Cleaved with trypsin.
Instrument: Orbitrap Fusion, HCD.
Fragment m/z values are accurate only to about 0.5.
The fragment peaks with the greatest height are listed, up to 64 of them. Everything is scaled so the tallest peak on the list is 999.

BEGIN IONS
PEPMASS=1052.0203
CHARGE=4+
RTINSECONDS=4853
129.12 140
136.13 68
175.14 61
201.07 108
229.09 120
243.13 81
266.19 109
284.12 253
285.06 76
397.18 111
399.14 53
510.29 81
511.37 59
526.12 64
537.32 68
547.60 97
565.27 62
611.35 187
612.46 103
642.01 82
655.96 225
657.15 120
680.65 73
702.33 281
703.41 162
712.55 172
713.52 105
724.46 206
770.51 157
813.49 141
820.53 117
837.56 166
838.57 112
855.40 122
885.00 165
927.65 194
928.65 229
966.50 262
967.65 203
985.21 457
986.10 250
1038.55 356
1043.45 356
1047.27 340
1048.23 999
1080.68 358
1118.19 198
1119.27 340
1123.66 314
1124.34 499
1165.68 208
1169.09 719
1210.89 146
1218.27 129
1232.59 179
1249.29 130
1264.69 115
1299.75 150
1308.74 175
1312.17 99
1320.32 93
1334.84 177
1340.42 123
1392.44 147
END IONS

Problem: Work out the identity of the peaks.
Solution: 284.12 is y2 +HK, 397.18 is y3 +I, 510.29 is y4 +L, 611.35 is y5 +T, 724.46 is y6 +I, 837.56 is y7 +I, 966.50 is y8 +E, 1165.68 is y10 +AQ, 885.00 is y15^2+, 1119.27 is y19^2+, 565.27 is b5, 702.33 is b6 +H, 655.96 is b11^2+, 712.55 is b12^2+ +L, 813.49 is b14^2+ +DS, 985.21 is b17^2+ +TQN, 1080.68 is b28^3+, 1123.66 is b29^3+ +E, 1232.59 is b32^3+ +IIT, 129.12 is y1-18, 266.19 is y2-18, 820.53 is y7-17, 537.32 is a5, 703.41 is b6 iso1, 838.57 is y7 iso1, 967.65 is y8 iso1

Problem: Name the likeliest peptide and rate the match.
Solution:
1. TSDNFHPVFQHLDSTQNPENKPTEEFAQEIITLIHK, probability 99%